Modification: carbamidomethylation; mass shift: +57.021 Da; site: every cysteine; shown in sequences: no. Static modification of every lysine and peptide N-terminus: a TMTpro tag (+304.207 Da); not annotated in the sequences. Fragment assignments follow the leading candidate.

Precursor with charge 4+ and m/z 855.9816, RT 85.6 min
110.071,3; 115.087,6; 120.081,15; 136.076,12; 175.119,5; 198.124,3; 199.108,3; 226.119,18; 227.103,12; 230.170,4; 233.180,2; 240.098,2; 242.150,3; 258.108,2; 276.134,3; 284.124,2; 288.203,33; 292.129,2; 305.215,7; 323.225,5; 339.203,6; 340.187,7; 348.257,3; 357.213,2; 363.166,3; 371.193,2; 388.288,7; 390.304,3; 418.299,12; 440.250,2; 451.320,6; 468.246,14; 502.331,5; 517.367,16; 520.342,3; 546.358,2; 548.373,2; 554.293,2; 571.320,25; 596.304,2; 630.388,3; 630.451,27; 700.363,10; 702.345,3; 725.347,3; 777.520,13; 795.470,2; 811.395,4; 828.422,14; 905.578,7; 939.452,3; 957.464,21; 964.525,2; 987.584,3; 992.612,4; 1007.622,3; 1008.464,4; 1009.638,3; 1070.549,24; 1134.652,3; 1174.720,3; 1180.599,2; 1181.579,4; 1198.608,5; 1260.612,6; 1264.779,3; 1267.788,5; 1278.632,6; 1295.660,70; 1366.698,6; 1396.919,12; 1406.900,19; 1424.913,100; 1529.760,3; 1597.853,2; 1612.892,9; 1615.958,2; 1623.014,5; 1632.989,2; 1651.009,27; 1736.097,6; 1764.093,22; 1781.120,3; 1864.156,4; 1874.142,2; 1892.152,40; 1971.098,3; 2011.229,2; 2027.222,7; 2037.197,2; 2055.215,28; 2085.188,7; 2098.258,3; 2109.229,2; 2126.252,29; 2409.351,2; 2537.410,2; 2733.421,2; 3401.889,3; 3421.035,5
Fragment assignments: 175.119 y1, 288.203 y2, 571.320 y5, 700.363 y6, 828.422 y7, 957.464 y8, 1070.549 y9, 1198.608 y10, 1295.660 y11, 1366.698 y12, 1529.760 y13, 418.299 b1, 517.367 b2, 630.451 b3, 777.520 b4, 905.578 b5, 992.612 b6, 1424.913 b7, 1651.009 b9, 1764.093 b10, 1892.152 b11, 2055.215 b12, 2126.252 b13, 554.293 y5-NH3, 811.395 y7-NH3, 939.452 y8-H2O, 1180.599 y10-H2O, 1181.579 y10-NH3, 1278.632 y11-NH3, 1406.900 b7-H2O, 1632.989 b9-H2O, 1874.142 b11-H2O, 2037.197 b12-H2O, 2109.229 b13-NH3, 390.304 a1, 1396.919 a7, 1623.014 a9, 1736.097 a10, 1864.156 a11, 2027.222 a12, 2098.258 a13, 198.124 internal PQ-CO, 199.108 internal PE-CO, 226.119 internal PQ, 227.103 internal PE, 240.098 internal EQ-H2O, 242.150 internal IQ, 258.108 internal EQ, 276.134 internal FQ, 284.124 internal PAD, 292.129 internal QY, 339.203 internal PQL, 340.187 internal PEI, 363.166 internal FQS, 371.193 internal EIQ, 468.246 internal PEIQ, 502.331 internal SK-H2O, 520.342 internal SK, 596.304 internal PQLEQ, 702.345 internal PEIQYA, 725.347 internal PQLEQE, 795.470 internal FQSK, 120.081 imm. F, 136.076 imm. Y, 305.215 whole tag
Suggested sequence: IVIFQSKPEIQYAPQLEQEPADLR - 0.99
PTMs: only the fixed ones; Elemental formula: C144[13C]14H252N34[15N]4O45; Precursor mass error: +0.7 ppm; Bond coverage: 20 of 23; Neutral mass: 3419.897 Da

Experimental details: Sample species: Rattus norvegicus. Experimental condition: material: hippocampus; time: aged (70 weeks old at start); tmt mix: ethanol gavage and water gavage rats; fraction: 13. Peptides were generated by digestion with trypsin. Source instrument: Q Exactive HF.